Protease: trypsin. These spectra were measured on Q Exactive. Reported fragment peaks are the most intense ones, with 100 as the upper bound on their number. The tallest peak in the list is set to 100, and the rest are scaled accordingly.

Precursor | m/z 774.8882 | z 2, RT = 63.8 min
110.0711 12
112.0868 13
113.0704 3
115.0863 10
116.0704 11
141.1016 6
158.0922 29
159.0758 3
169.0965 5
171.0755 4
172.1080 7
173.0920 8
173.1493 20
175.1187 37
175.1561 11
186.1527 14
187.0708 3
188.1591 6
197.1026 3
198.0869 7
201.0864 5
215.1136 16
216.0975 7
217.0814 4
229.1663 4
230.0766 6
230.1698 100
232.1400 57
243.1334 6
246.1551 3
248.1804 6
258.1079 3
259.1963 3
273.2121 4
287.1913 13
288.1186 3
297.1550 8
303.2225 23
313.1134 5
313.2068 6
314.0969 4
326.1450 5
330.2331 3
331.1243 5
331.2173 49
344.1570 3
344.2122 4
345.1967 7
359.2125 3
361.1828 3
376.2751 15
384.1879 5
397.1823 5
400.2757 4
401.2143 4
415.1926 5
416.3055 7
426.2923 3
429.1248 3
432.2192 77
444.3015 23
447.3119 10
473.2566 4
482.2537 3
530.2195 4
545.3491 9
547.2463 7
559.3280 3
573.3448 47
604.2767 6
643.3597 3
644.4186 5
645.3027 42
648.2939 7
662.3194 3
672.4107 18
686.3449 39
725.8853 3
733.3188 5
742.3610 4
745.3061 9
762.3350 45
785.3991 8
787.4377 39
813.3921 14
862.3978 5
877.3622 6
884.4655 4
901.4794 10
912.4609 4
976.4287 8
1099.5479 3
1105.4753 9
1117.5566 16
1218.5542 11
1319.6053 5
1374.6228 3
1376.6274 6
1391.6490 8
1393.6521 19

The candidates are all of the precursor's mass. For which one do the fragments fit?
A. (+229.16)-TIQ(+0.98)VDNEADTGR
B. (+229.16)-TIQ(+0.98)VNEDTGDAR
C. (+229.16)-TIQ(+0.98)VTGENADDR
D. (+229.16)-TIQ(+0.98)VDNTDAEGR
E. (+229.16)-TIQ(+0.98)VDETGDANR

D, sequence (+229.16)-TIQ(+0.98)VDNTDAEGR.

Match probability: 99%
Peaks accounted for: 230.17 intact tag, 432.22 y4, 232.14 y2, 331.22 b1, 573.34 b3, 762.34 y7, 787.44 b5, 175.12 y1, 158.09 y1-NH3, 444.30 b2, 303.22 a1, 672.41 b4, 215.11 y2-NH3, 1117.56 b8, 112.09 imm. R-NH3, 1218.55 y11, 901.48 b6, 745.31 y7-NH3, 545.35 a3, 1105.48 y10, 976.43 y9, 173.09 internal AE-CO, 547.25 y5, 216.10 internal NT, 648.29 y6, 198.09 internal NT-H2O, 416.31 a2, 230.08 internal DN, 243.13 internal IQ(+0.98), 877.36 y8, 313.11 internal DNT-H2O, 644.42 a4, 201.09 internal AE, 331.12 internal DNT, 415.19 y4-NH3, 530.22 y5-NH3, 217.08 internal TD, 159.08 internal DA-CO, 288.12 internal TDA, 258.11 internal AEG, 426.29 b2-H2O, 1099.55 b8-H2O, 187.07 internal DA, 361.18 y3, 344.16 y3-NH3